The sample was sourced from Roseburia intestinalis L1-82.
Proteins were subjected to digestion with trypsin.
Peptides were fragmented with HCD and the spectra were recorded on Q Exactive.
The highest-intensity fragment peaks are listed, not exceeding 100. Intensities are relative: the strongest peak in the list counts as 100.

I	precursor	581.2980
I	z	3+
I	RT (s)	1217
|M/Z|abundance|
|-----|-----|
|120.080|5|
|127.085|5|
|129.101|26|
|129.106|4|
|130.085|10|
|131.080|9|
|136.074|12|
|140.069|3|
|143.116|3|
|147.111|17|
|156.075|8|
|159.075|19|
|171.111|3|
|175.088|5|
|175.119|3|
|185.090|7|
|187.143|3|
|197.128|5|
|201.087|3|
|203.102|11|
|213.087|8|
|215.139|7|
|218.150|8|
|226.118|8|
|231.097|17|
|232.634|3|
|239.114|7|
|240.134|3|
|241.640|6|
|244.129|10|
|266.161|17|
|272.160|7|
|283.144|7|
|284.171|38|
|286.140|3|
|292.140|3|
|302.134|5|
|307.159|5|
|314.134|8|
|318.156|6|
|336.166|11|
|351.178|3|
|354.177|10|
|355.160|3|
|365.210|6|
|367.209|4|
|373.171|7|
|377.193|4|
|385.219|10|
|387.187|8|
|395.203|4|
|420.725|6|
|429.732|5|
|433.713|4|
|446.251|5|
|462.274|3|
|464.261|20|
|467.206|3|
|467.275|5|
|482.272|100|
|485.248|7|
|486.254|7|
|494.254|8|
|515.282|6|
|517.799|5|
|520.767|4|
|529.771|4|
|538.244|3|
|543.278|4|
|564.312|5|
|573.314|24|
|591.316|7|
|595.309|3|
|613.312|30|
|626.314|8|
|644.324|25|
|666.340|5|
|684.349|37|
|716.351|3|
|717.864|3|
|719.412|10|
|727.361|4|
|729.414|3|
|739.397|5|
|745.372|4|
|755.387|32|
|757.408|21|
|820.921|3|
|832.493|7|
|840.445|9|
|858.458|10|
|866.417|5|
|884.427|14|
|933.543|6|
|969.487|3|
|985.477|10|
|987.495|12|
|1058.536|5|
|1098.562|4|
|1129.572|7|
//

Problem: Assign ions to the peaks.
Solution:
y1-H2O 129.101
y1-NH3 130.085
a2 131.080
int. GL-CO 143.116
y1 147.111
b2 159.075
int. GL 171.111
int. IT-CO 187.143
int. IT-H2O 197.128
int. EA 201.087
int. TE-CO 203.102
int. TE-H2O 213.087
int. IT 215.139
int. TE 231.097
y4-H2O++ 232.634
int. TH 239.114
y4++ 241.640
int. DK 244.129
y2-H2O 266.161
b3 272.160
y2 284.171
int. GLD 286.140
int. TEA 302.134
y5++ 307.159
int. PTH-H2O 318.156
int. PTH 336.166
int. DKE-H2O 355.160
y3-H2O 367.209
int. DKE 373.171
y3 385.219
b4 387.187
b8-H2O++ 420.725
b8++ 429.732
y8-H2O++ 433.713
y4-H2O 464.261
int. MPTH 467.206
y4 482.272
b9-H2O++ 485.248
int. LDKE 486.254
b9++ 494.254
b5 515.282
b10-H2O++ 520.767
b10++ 529.771
y5 613.312
b6-H2O 626.314
b6 644.324
y6-H2O 666.340
y6 684.349
a7 729.414
b7-H2O 739.397
y7 755.387
b7 757.408
y15++ 820.921
b8-H2O 840.445
b8 858.458
y8-H2O 866.417
y8 884.427
b9-H2O 969.487
y9 985.477
b9 987.495
b10 1058.536
y10 1098.562
b11 1129.572

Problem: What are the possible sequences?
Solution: TGLDKEITEAAMPTHK (prob. 0.99)

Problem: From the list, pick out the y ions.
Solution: y1, y2, y3, y4, y5, y6, y7, y8, y9, y10 and y15.